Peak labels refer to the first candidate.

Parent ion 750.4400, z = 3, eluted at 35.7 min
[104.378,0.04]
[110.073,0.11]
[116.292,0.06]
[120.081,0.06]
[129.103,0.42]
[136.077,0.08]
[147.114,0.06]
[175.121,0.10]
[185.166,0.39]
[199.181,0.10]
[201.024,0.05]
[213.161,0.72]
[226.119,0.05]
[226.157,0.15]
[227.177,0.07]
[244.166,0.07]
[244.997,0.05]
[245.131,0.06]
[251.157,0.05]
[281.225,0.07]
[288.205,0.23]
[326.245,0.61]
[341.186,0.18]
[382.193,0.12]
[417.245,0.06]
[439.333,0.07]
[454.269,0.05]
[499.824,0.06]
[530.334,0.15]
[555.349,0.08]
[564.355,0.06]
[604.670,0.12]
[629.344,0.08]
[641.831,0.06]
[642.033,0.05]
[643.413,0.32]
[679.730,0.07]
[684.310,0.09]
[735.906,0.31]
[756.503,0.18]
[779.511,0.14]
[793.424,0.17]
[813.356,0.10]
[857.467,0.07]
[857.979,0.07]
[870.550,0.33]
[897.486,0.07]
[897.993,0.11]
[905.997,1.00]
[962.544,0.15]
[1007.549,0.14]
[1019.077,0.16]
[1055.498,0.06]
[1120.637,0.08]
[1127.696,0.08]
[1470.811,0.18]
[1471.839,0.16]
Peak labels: 175.12 = y1; 288.21 = y2; 417.25 = y3; 530.33 = y4; 643.41 = y5; 756.50 = y6; 870.55 = y7; 499.82 = y8²⁺; 1127.70 = y9; 564.36 = y9²⁺; 1470.81 = y12; 735.91 = y12²⁺; 793.42 = y13²⁺; 857.47 = y14²⁺; 906.00 = y15²⁺; 962.54 = y16²⁺; 642.03 = y16³⁺; 1019.08 = y17²⁺; 213.16 = b2; 326.25 = b3; 439.33 = b4; 779.51 = b7; 555.35 = y9-H2O²⁺; 897.49 = y15-NH3²⁺; 185.17 = a2; 199.18 = internal-LL-CO; 226.16 = internal-PK; 227.18 = internal-LL; 341.19 = internal-PKD; 454.27 = internal-LPKD; 684.31 = internal-PKDPMD; 897.99 = y15-NH3²⁺ isotope
Suggested sequence: VLLLPKDPMDEKNILLEIR (high, 99%)
Mods: none; Formula: C102H177N25O29S; Precursor error: +5.2 ppm; Explained intensity: 74%; Bonds covered: 15 of 18; Order taken from the database: V1-L2, P8-D10

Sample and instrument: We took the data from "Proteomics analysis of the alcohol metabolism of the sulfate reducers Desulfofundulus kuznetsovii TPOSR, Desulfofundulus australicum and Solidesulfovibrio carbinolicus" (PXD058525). Experimental condition: material: cells; genotype: wild type; treatment: electron donor: ethanol; dose: 20 mM; medium: sulfate basal medium with cobalt and vitamin B12; time: mid-exponential phase. The enzyme used for digestion was trypsin. The peptide ions were fragmented by HCD; the mass spectrometer was Orbitrap Exploris 480.